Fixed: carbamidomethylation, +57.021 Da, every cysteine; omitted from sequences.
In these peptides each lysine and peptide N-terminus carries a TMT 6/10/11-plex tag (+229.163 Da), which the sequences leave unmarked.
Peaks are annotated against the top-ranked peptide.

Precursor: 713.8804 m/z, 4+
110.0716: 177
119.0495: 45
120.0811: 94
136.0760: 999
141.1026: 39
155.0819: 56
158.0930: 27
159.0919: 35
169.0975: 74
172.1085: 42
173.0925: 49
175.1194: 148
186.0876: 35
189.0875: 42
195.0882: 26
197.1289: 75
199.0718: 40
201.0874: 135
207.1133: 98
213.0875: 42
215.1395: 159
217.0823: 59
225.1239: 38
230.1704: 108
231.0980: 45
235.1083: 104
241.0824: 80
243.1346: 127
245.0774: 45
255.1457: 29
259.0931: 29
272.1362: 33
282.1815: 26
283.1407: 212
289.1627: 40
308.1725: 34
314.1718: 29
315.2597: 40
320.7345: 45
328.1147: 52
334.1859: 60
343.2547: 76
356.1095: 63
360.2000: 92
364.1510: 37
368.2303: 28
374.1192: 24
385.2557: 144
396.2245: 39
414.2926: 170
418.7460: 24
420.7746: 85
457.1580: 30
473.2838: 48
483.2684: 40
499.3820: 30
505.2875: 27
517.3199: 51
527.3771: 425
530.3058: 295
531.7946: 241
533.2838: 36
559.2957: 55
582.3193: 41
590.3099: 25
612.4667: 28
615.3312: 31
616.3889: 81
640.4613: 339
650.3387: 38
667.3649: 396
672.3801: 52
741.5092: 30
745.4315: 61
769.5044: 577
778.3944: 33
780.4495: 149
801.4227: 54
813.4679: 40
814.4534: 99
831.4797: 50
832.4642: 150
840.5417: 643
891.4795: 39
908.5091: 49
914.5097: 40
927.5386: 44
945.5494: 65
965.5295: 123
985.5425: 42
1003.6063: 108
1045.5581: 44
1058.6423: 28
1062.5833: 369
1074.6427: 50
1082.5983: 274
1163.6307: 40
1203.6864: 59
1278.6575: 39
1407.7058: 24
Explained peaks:
- imm H, 110.0716
- imm Y, 136.0760
- internal PG, 155.0819
- y1-NH3, 158.0930
- internal EA-CO, 173.0925
- y1, 175.1194
- internal GQ, 186.0876
- internal DT-CO, 189.0875
- internal HG, 195.0882
- internal DT-H2O, 199.0718
- internal EA, 201.0874
- internal AY-CO, 207.1133
- internal IE-CO, 215.1395
- internal DT, 217.0823
- internal IE-H2O, 225.1239
- cleaved tag, 230.1704
- internal EE-CO, 231.0980
- internal AY, 235.1083
- internal EE-H2O, 241.0824
- internal IE, 243.1346
- internal ED, 245.0774
- internal EE, 259.0931
- y2-NH3, 272.1362
- internal PGQ, 283.1407
- y2, 289.1627
- internal IHG, 308.1725
- internal IEA, 314.1718
- a1, 315.2597
- y6²⁺, 334.1859
- b1, 343.2547
- internal EED-H2O, 356.1095
- y3, 360.2000
- internal EAY, 364.1510
- internal EED, 374.1192
- internal PGQI, 396.2245
- b2, 414.2926
- y4, 473.2838
- y9²⁺, 483.2684
- a3, 499.3820
- b3, 527.3771
- y5, 530.3058
- y10²⁺, 531.7946
- internal PGQIH, 533.2838
- y11²⁺, 582.3193
- internal PGQIHG, 590.3099
- a4, 612.4667
- b4, 640.4613
- y6-NH3, 650.3387
- y6, 667.3649
- a5, 741.5092
- b5, 769.5044
- y7, 780.4495
- b6, 840.5417
- y8-NH3, 891.4795
- y8, 908.5091
- y9, 965.5295
- b7, 1003.6063
- y10-NH3, 1045.5581
- y10, 1062.5833
- b8, 1074.6427
- y11, 1163.6307
- b9, 1203.6864
- y12, 1278.6575
- y13, 1407.7058
Top hit: LALIEAYAELEEDTPGQIHGIANR
Est. probability: 99%
Modifications: only the fixed ones
Precursor error: +0.2 ppm
Backbone bonds with an ion: 22 of 23
Neutral mass: 2851.492 Da
Order taken from the database: L10-E11

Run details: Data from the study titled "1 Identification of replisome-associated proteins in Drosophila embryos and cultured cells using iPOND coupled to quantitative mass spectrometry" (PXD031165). Taxon: Drosophila melanogaster. iPOND (isolation of proteins on nascent DNA) coupled to TMT quantitative proteomics was used to identify replication fork-associated proteins in post-MZT Drosophila embryos and cultured S2 cells. EdU pulse-labelled samples were compared with thymidine chase controls across biological replicates multiplexed in one TMT experiment per system. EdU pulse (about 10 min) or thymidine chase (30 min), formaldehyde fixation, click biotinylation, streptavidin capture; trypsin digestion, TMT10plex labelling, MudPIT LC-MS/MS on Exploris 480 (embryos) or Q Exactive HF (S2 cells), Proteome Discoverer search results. Conditions of this sample: extract: iPOND streptavidin pull-down of EdU-labelled nascent chromatin; multiplexed conditions: EdU pulse and thymidine chase replicates. Digest: trypsin. Fragmentation type: HCD.